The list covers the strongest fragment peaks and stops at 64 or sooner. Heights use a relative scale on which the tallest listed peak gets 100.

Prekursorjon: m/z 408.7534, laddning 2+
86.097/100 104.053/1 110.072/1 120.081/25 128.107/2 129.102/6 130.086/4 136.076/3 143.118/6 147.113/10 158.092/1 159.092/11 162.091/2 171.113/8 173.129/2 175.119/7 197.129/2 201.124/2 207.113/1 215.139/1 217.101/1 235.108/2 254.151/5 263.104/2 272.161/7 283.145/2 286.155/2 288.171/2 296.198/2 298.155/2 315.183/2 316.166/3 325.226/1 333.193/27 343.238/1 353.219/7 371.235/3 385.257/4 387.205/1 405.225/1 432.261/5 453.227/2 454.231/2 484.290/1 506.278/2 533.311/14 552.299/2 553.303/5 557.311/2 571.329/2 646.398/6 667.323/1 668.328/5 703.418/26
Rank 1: LGITVWK (almost certain)
Modified residues: none; Molecular formula: C40H65N9O9; Calculated monoisotopic mass: 815.4905 Da; Backbone bonds with an ion: 6 of 6; Residues whose order the peaks leave open: none
Annotated peaks:
86.097/100(immonium L/I) 104.053/1(?) 110.072/1(?) 120.081/25(?) 128.107/2(?) 129.102/6(y1-H2O) 130.086/4(y1-NH3) 136.076/3(?) 143.118/6(a2) 147.113/10(y1) 158.092/1(?) 159.092/11(immonium W) 162.091/2(?) 171.113/8(b2) 173.129/2(internal-TV-CO) 175.119/7(?) 197.129/2(internal-IT-H2O) 201.124/2(internal-TV) 207.113/1(?) 215.139/1(internal-IT) 217.101/1(?) 235.108/2(?) 254.151/5(internal-GIT-H2O) 263.104/2(?) 272.161/7(internal-GIT) 283.145/2(?) 286.155/2(internal-VW) 288.171/2(?) 296.198/2(?) 298.155/2(?) 315.183/2(y2-H2O) 316.166/3(y2-NH3) 325.226/1(?) 333.193/27(y2) 343.238/1(?) 353.219/7(?) 371.235/3(?) 385.257/4(?) 387.205/1(internal-TVW) 405.225/1(?) 432.261/5(y3) 453.227/2(?) 454.231/2(?) 484.290/1(?) 506.278/2(?) 533.311/14(y4) 552.299/2(?) 553.303/5(?) 557.311/2(?) 571.329/2(?) 646.398/6(y5) 667.323/1(?) 668.328/5(?) 703.418/26(y6)

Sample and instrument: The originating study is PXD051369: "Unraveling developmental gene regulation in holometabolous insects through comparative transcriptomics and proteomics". Sample from Bombyx mori. Digest: trypsin. The instrument was Orbitrap Exploris 480, and the fragmentation method was HCD.